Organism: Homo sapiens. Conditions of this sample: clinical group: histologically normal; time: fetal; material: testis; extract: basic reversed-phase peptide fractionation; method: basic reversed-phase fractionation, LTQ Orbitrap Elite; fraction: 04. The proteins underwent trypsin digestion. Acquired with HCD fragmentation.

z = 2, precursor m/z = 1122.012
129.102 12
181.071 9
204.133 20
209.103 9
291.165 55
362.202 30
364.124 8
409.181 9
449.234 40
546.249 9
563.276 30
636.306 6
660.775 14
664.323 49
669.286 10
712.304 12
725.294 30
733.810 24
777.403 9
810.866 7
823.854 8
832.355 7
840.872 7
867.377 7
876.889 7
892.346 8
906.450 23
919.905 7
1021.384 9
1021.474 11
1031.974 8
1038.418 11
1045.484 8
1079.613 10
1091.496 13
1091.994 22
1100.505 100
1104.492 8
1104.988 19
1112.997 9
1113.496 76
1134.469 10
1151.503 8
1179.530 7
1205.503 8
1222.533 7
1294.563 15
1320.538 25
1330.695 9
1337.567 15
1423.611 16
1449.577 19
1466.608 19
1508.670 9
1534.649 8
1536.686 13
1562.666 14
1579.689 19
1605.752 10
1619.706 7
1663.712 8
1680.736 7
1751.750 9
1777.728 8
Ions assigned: 204.133 y2 +GK | 291.165 y3 +S | 362.202 y4 +A | 449.234 y5 +S | 563.276 y6 +N | 664.323 y7 +T | 777.403 y8 +I | 906.450 y9 +E | 1021.474 y10 +D | 1605.752 y15 | 1031.974 y19++ | 181.071 b1 +(carb)-H | 1038.418 b8 | 1151.503 b9 +L | 1222.533 b10 +A | 1337.567 b11 +D | 669.286 b11++ | 1466.608 b12 +E | 733.810 b12++ | 1579.689 b13 +I | 1680.736 b14 +T | 840.872 b14++ | 129.102 y1-H2O | 546.249 y6-NH3 | 892.346 b7-NH3 | 1021.384 b8-NH3 | 1134.469 b9-NH3 | 1205.503 b10-NH3 | 1320.538 b11-NH3 | 660.775 b11-NH3++ | 1449.577 b12-NH3 | 725.294 b12-NH3++ | 1562.666 b13-NH3 | 1663.712 b14-NH3 | 832.355 b14-NH3++ | 1112.997 p-H2O++ | 1113.496 p-NH3++
Rank 1: (carb)-HAEQERDELADEITNSASGK
Certainty: 0.99
Competing matches: none
Mods: carbamylation on the N-terminus; Molecular formula: C89H143N29O39; Bond coverage: 13 of 19